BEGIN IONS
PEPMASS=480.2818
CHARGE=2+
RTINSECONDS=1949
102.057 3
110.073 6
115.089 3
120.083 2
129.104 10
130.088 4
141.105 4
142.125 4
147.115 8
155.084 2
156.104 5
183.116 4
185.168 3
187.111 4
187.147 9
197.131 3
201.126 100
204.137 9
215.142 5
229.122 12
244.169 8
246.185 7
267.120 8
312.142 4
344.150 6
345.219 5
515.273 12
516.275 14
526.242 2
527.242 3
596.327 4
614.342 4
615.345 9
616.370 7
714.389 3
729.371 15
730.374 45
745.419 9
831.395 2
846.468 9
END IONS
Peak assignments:
mz,ion
147.115,y1 +K
244.169,y2 +P
345.219,y3 +T
616.370,y6 +SAI
745.419,y7 +E
846.468,y8 +T
215.142,b2 +IT
615.345,b6
129.104,y1-H2O
130.088,y1-NH3
197.131,b2-H2O
187.147,a2
102.057,E immonium
Shortlist:
- ITESAITPK [0.99]
Monoisotopic mass: 958.5335 Da; Mass error: +16.2 ppm; Intensity explained: 24%; Backbone bonds with an ion: 6 of 8; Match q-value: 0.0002; Measured neutral mass: 958.549 Da

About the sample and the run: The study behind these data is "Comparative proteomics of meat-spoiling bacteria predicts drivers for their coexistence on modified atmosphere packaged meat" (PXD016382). Experimental condition: material: bacterial cells; medium: meat simulation medium; time: exponential growth phase. The proteins were cleaved with trypsin. Which instrument and fragmentation? Q Exactive HF-X and HCD.